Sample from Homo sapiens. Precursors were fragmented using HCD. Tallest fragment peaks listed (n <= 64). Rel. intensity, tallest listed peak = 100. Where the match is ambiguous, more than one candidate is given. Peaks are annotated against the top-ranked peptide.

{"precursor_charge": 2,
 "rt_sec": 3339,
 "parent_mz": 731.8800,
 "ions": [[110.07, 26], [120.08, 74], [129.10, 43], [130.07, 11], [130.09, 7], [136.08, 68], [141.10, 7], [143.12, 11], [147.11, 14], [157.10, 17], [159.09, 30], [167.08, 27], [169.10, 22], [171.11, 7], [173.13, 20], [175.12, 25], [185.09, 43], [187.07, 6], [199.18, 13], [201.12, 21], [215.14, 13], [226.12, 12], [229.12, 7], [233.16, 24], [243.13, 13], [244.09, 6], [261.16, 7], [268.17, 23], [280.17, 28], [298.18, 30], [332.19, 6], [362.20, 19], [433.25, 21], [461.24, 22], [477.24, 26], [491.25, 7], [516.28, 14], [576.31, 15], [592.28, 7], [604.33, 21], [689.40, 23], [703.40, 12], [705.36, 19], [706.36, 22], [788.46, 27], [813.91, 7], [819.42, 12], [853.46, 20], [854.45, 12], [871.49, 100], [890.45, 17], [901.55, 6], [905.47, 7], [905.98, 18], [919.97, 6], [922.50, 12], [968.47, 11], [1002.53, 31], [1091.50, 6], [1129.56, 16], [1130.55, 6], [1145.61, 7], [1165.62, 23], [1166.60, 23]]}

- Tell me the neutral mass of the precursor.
  Taking the proton mass 1.00728 off the m/z and then multiplying by 2 gives 1461.745 Da.

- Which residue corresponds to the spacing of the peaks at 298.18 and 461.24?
  The gap amounts to 163.06; the matching residue is tyrosine (Y) at residue mass 163.06.

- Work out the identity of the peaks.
  y1-H2O 129.10 | y1-NH3 130.09 | Y immonium 136.08 | y1 147.11 | a2 157.10 | b2-H2O 167.08 | b2 185.09 | int PAV 268.17 | b3-H2O 280.17 | b3 298.18 | y4 362.20 | a4 433.25 | b4 461.24 | y5 491.25 | b5 592.28 | y6 604.33 | y7 703.40 | y9-NH3 854.45 | y9 871.49 | y10 1002.53

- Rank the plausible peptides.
  PSIYMPAVLEGTGK - 0.90

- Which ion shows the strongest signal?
  m/z 871.49 is assigned as y9, that is, the last 9 residues (PAVLEGTGK), charge 1+.

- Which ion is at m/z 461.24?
  Peak at m/z 461.24, assigned b4: the first 4 residues (PSIY), charge 1+.

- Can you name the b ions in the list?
  b2, b3, b4 and b5.

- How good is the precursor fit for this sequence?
  Expected m/z 731.8842; deviation -5.7 ppm.